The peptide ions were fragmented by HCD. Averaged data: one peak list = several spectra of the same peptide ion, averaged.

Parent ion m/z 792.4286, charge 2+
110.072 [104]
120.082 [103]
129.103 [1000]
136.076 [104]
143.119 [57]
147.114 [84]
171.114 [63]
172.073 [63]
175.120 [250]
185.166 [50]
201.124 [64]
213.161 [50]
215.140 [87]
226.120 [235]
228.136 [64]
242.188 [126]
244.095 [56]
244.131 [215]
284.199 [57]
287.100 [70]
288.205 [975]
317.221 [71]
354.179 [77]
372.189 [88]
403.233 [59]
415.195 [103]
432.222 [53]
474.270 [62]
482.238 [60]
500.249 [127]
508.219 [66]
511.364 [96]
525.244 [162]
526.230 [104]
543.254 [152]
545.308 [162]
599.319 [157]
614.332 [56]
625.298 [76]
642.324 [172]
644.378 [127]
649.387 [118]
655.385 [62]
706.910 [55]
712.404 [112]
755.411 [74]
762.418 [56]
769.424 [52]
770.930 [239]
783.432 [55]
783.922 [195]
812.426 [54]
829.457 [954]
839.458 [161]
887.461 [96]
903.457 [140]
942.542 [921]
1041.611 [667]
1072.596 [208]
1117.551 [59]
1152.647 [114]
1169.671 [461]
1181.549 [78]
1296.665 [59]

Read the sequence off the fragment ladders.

Precursor neutral mass is 1582.843 Da (m/z 792.4286, charge state 2+).

The y ladder begins at 19.018 (water plus a proton) and is read from the C-terminus:
y1 175.120: +156.102 = R
y2 288.205: +113.085 = L/I
y3 403.233: +115.028 = D
y4 474.270: +71.037 = A
y5 545.308: +71.038 = A
y6 644.378: +99.070 = V
y8 829.457: +185.079 = perhaps A + N, or G + Q (order unknown)
y9 942.542: +113.085 = L/I
y10 1041.611: +99.069 = V
y11 1169.671: +128.060 = Q
MH+ - last y ion: 414.18 = unidentified residues

b series, N-terminal end first, starting from the mass of a proton (1.007):
b2 172.073: +171.066 = perhaps G + N (order unknown)
b3 287.100: +115.027 = D
b4 415.195: +128.095 = K
b5 543.254: +128.059 = Q
b6 642.324: +99.070 = V
b7 755.411: +113.087 = L/I
b8 812.426: +57.015 = G
b ion 1296.665: +484.239 = unidentified residues
End of the b ladder to MH+ - H2O: 269.17 = perhaps L/I + R (order unknown)

Given the precursor mass, the b ion at 812.426 and the y ion at 644.378 break bonds that are 128.05 apart: Q

The steps fix {171.066}DKQVLGQVAADLR, where a mass stands for residues that they leave open. L stands for leucine or isoleucine, which have the same mass.

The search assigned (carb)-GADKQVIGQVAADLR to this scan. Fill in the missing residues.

(carb)-GA accounts for the 171.066 gap (calc. 171.064).
Its calculated mass is 1582.843 Da, and the precursor gives 1582.843.

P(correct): 0.99
Interpreted peaks: y2 at 288.21; y8 at 829.46; y9 at 942.54; y10 at 1041.61; y11 at 1169.67; y1 at 175.12; internal-DK at 244.13; parent-NH3²⁺ at 783.92; b6 at 642.32; b5-H2O at 525.24; y5 at 545.31; b5 at 543.25; y6 at 644.38; y12²⁺ at 649.39; y11-NH3 at 1152.65; b5-NH3 at 526.23; b4 at 415.20; internal-DKQ at 372.19; b6-NH3 at 625.30; b7 at 755.41; b3 at 287.10; internal-QV at 228.14; b2 at 172.07; internal-IG at 171.11; y4 at 474.27; y3 at 403.23; b13 at 1296.67; internal-IG-CO at 143.12; a6 at 614.33; parent-H2O²⁺ at 783.43; b8 at 812.43; internal-VI at 213.16; internal-VI-CO at 185.17